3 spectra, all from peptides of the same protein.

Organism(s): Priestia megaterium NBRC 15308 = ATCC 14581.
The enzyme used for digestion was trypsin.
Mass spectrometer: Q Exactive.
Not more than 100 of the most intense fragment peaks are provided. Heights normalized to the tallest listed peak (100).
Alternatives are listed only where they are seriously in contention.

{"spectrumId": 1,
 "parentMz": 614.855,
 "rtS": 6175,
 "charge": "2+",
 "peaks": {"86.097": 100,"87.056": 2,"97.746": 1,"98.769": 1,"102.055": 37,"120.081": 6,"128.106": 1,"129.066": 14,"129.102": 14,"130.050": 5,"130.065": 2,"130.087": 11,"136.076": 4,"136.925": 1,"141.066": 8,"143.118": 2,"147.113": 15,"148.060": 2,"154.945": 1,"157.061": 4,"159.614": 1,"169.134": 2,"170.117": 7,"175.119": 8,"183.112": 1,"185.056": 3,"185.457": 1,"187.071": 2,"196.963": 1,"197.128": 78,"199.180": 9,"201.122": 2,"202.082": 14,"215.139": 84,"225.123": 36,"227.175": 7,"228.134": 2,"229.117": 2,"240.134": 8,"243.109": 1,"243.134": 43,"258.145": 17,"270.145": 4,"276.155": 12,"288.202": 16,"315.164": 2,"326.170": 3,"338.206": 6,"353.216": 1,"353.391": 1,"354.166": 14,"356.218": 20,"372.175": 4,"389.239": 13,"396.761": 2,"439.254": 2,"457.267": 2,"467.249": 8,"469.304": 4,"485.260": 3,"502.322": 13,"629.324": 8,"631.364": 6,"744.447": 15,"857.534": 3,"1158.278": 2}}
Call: ELEILEILEK
Match probability: 99%
Fragment annotation: 86.097 (immonium L/I), 102.055 (a_1), 129.102 (y_1-H2O), 130.087 (y_1-NH3), 147.113 (y_1), 199.180 (internal IL-CO), 215.139 (a_2), 225.123 (b_2-H2O), 227.175 (internal IL), 243.134 (b_2), 258.145 (y_2-H2O), 276.155 (y_2), 338.206 (internal LEI-H2O), 354.166 (b_3-H2O), 356.218 (internal LEI), 372.175 (b_3), 389.239 (y_3), 457.267 (a_4), 467.249 (b_4-H2O), 469.304 (internal LEIL), 485.260 (b_4), 502.322 (y_4), 631.364 (y_5), 744.447 (y_6), 857.534 (y_7)

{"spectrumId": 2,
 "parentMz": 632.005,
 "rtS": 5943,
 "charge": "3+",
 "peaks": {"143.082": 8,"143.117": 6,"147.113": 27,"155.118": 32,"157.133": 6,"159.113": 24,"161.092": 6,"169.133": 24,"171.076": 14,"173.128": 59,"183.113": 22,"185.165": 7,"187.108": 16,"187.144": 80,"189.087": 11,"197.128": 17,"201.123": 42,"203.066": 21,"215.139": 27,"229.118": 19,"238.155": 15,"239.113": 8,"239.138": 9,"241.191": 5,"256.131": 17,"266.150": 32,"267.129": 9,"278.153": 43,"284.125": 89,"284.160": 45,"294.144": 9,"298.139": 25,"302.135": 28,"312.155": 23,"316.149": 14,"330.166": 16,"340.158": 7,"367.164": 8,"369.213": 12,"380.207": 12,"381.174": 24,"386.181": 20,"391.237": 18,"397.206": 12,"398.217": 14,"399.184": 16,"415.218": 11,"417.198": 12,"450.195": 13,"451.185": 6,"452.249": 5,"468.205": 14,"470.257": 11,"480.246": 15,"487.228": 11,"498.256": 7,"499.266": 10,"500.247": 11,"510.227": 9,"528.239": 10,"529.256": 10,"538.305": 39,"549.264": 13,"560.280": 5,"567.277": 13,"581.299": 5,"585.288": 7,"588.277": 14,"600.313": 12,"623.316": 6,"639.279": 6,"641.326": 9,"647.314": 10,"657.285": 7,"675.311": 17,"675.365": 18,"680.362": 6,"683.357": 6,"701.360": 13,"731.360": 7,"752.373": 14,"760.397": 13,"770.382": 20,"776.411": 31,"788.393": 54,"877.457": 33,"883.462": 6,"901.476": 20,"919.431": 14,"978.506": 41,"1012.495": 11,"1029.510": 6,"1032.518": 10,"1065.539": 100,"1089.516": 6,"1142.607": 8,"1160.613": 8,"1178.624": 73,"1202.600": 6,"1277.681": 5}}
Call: LSTLDSVLSTTTHFIMK
Match probability: 99%
Fragment annotation: 147.113 (y_1), 173.128 (a_2), 183.113 (b_2-H2O), 201.123 (b_2), 278.153 (y_2), 284.125 (internal DSV-H2O), 284.160 (b_3-H2O), 298.139 (internal LDS-H2O), 302.135 (internal DSV), 312.155 (internal TLD-H2O), 316.149 (internal LDS), 330.166 (internal TLD), 340.158 (internal TTH), 386.181 (internal THF), 391.237 (y_3), 398.217 (internal HFI), 415.218 (internal LDSV), 417.198 (internal STLD), 487.228 (internal TTHF), 499.266 (internal THFI), 529.256 (internal HFIM), 538.305 (y_4), 581.299 (y_10-NH3(2+)), 675.365 (y_5), 776.411 (y_6), 877.457 (y_7), 978.506 (y_8), 1065.539 (y_9), 1160.613 (y_10-H2O), 1178.624 (y_10), 1277.681 (y_11)

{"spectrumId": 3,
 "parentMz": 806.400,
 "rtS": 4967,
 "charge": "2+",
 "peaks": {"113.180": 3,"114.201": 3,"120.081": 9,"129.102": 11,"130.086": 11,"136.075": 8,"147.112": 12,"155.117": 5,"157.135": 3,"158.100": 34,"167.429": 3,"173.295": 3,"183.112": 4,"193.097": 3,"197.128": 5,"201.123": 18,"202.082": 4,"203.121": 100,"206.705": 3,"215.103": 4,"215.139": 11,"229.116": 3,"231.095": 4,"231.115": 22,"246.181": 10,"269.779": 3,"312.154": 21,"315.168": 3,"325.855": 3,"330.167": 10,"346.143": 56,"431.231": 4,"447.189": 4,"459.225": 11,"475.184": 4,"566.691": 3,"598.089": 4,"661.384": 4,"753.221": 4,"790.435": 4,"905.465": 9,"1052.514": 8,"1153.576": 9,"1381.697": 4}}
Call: MVDLTFDETSNIVK
Match probability: 99%
Fragment annotation: 120.081 (immonium F), 129.102 (y_1-H2O), 130.086 (y_1-NH3), 147.112 (y_1), 197.128 (internal LT-H2O), 201.123 (internal DL-CO), 202.082 (internal SN), 203.121 (a_2), 215.103 (internal VD), 215.139 (internal LT), 229.116 (internal DL), 231.095 (internal ET), 231.115 (b_2), 246.181 (y_2), 312.154 (internal DLT-H2O), 315.168 (internal SNI), 330.167 (internal DLT), 346.143 (b_3), 431.231 (a_4), 459.225 (b_4), 661.384 (y_6), 790.435 (y_7), 905.465 (y_8), 1052.514 (y_9), 1153.576 (y_10), 1381.697 (y_12)

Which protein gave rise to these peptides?
Winged helix-turn-helix DNA-binding family protein (BG04_1938, A0A0B6ALP3).

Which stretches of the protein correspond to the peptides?
ELEILEILEK (7-16), MVDLTFDETSNIVK (28-41), LSTLDSVLSTTTHFIMK (128-144).

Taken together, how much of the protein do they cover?
Residues covered: 41; residues in the protein: 166; coverage: 25%.